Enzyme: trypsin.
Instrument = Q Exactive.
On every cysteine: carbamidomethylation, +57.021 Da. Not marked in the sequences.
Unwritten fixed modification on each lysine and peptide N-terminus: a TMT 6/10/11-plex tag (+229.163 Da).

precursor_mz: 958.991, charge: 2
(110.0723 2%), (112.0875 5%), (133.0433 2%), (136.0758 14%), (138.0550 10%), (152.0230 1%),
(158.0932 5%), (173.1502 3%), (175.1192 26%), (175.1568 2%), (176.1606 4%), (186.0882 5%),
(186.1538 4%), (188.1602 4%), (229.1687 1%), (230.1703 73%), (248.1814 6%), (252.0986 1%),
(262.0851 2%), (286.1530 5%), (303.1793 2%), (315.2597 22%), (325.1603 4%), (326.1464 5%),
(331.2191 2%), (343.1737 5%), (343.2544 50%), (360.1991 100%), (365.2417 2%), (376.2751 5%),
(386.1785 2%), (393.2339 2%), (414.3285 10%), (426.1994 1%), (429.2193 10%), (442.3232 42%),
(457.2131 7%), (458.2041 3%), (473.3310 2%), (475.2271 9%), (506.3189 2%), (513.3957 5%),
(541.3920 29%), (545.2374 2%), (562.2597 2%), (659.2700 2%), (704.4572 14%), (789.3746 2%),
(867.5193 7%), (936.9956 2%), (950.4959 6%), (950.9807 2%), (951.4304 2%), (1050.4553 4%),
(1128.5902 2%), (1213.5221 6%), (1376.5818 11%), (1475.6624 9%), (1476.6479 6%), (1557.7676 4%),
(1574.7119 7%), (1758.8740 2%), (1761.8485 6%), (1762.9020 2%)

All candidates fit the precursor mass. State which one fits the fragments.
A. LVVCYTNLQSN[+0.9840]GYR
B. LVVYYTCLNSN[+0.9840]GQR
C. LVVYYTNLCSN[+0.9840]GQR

B
Compare the matched b and y ions: 7 for A, 18 for B and 16 for C.

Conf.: confident, 99%
Peak annotations: 112.0875 = Imm-R-NH3 | 133.0433 = Imm-C(cam) | 136.0758 = Imm-Y | 158.0932 = y1-NH3 | 175.1192 = y1 | 186.0882 = internal-GQ | 230.1703 = cleaved tag | 262.0851 = internal-TC | 286.1530 = y2-NH3 | 303.1793 = y2 | 315.2597 = a1 | 343.1737 = y3-NH3 | 343.2544 = b1 | 360.1991 = y3 | 414.3285 = a2 | 426.1994 = internal-VYY | 442.3232 = b2 | 457.2131 = y4-H2O | 458.2041 = y4-NH3 | 475.2271 = y4 | 513.3957 = a3 | 541.3920 = b3 | 545.2374 = y5-NH3 | 562.2597 = y5 | 659.2700 = y6-NH3 | 704.4572 = b4 | 789.3746 = y7 | 867.5193 = b5 | 1050.4553 = y9 | 1128.5902 = b7 | 1213.5221 = y10 | 1376.5818 = y11 | 1475.6624 = y12 | 1557.7676 = b11 | 1574.7119 = y13